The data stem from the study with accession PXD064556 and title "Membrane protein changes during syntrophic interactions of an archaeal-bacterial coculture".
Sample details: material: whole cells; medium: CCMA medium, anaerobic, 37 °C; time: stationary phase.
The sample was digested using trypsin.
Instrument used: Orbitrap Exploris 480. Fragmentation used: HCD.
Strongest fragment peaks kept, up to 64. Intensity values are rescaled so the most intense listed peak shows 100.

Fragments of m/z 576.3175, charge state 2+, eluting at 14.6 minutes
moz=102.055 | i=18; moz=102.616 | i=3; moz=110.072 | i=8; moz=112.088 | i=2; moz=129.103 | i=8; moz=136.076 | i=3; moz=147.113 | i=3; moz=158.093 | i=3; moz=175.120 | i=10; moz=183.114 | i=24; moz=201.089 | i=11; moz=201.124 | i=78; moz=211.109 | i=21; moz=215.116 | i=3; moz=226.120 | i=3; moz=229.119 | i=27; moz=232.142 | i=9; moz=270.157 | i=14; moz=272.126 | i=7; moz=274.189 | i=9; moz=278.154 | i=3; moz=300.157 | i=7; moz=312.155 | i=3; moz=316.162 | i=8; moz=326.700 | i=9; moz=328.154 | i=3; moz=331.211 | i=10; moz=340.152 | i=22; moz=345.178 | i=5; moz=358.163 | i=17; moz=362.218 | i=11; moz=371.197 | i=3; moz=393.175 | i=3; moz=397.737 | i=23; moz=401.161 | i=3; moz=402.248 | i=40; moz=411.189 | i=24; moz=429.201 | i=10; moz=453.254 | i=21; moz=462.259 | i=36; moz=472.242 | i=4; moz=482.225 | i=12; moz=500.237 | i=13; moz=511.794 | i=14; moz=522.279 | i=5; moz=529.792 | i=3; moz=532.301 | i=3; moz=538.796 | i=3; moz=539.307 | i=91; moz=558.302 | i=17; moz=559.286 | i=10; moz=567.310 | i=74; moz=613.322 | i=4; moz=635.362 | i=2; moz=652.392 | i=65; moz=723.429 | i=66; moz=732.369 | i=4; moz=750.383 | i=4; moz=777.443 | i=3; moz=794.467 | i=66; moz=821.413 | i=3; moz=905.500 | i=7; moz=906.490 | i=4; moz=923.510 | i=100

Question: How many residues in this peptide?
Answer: 11 amino acid residues.

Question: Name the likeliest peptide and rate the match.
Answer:
#1 EVEAALHAVRG (0.99)

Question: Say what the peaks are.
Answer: 923.510 = y9, 539.307 = y5, 201.124 = a2, 567.310 = precursor-H2O^2, 794.467 = y8, 723.429 = y7, 652.392 = y6, 402.248 = y4, 462.259 = y9^2, 229.119 = b2, 411.189 = b4-H2O, 397.737 = y8^2, 340.152 = b3-H2O, 211.109 = b2-H2O, 453.254 = y9-H2O^2, 102.055 = a1, 358.163 = b3, 511.794 = y10^2, 270.157 = y5^2, 500.237 = b5, 482.225 = b5-H2O, 362.218 = y7^2, 201.089 = internal EA, 429.201 = b4, 331.211 = y3, 232.142 = y2, 326.700 = y6^2, 110.072 = imm. H, 300.157 = internal VEA, 905.500 = y9-H2O, 272.126 = internal EAA, 522.279 = y5-NH3, 906.490 = y9-NH3, 613.322 = b6, 750.383 = b7, 732.369 = b7-H2O, 472.242 = a5, 529.792 = b10-H2O^2, 821.413 = b8, 777.443 = y8-NH3, 538.796 = b10^2, 371.197 = internal VEAA, 215.116 = y2-NH3, 635.362 = y6-NH3, 112.088 = imm. R-NH3

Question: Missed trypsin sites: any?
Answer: 1 missed: after R10.

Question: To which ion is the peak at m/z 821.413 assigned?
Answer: You are looking at b8 at m/z 821.413, which corresponds to the first 8 residues (EVEAALHA), charge 1+.

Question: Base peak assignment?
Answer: Peak at m/z 923.510, assigned y9: the last 9 residues (EAALHAVRG), charge 1+.

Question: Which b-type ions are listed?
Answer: b2, b3, b4, b5, b6, b7, b8 and b10.